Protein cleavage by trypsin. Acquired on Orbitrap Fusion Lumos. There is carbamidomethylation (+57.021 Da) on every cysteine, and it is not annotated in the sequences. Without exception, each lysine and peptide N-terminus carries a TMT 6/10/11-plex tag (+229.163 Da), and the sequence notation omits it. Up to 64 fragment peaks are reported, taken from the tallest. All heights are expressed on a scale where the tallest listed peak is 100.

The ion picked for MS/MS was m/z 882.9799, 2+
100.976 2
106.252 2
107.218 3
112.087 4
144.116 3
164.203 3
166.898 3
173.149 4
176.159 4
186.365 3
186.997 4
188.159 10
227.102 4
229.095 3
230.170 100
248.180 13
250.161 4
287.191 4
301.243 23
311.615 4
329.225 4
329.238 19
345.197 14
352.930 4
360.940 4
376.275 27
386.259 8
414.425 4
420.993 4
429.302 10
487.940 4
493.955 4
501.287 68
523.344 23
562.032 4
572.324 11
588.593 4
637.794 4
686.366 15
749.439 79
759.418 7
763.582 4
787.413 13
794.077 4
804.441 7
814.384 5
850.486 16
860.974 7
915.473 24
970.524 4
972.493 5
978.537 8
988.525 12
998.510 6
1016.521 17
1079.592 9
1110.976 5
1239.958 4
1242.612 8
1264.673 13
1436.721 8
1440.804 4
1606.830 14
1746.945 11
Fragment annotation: internal PE = 227.102, intact tag = 230.170, a1 = 301.243, b1 = 329.238, y1 = 376.275, b2 = 386.259, b3 = 501.287, y2 = 523.344, b4 = 572.324, b5 = 686.366, y4 = 749.439, a6 = 759.418, b6 = 787.413, y5 = 850.486, b7 = 915.473, y6 = 978.537, a8 = 988.525, b8-H2O = 998.510, b8 = 1016.521, y7 = 1079.592, b10 = 1242.612, y9 = 1264.673, y11 = 1436.721
Rank 1: VGDANTQTPEFK
Estimated probability: 99%
Lower-ranked matches: none
Modified residues: only the fixed ones; Elemental formula: C72[13C]8H127N17[15N]2O25; Intensity explained: 71%; Measured neutral mass: 1763.945 Da; Specificity: one end was not made by the enzyme; Order not fixed by the main ion series: P9-E10